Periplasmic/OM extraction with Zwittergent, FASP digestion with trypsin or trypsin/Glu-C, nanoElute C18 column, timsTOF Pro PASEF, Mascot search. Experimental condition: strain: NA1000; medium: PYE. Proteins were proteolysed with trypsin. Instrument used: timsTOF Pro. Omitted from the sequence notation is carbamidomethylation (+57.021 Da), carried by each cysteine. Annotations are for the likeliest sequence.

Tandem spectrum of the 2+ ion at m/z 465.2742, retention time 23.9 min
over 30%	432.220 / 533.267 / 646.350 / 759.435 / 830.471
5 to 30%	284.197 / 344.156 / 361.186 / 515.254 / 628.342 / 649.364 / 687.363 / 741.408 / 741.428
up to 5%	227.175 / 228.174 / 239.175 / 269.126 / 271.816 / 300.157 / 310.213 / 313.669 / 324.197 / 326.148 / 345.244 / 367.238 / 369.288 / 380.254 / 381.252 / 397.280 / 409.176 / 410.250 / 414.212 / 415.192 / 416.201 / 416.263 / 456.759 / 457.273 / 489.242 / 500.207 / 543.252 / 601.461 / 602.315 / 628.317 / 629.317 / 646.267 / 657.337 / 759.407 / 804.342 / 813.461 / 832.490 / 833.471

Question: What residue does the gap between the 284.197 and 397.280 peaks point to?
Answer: The difference is 113.083, which corresponds to leucine or isoleucine (L/I), residue mass 113.084.

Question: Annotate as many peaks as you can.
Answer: internal-LL at 227.175 | b3 at 284.197 | y3-NH3 at 344.156 | y3 at 361.186 | a4 at 369.288 | b4 at 397.280 | y4-H2O at 414.212 | y4-NH3 at 415.192 | y4 at 432.220 | precursor-NH3²⁺ at 456.759 | y5-H2O at 515.254 | y5 at 533.267 | y6-H2O at 628.342 | y6 at 646.350 | y7-H2O at 741.428 | y7 at 759.435 | y8 at 830.471

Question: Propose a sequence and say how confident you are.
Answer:
1) VALLTAGER	very strong, 99%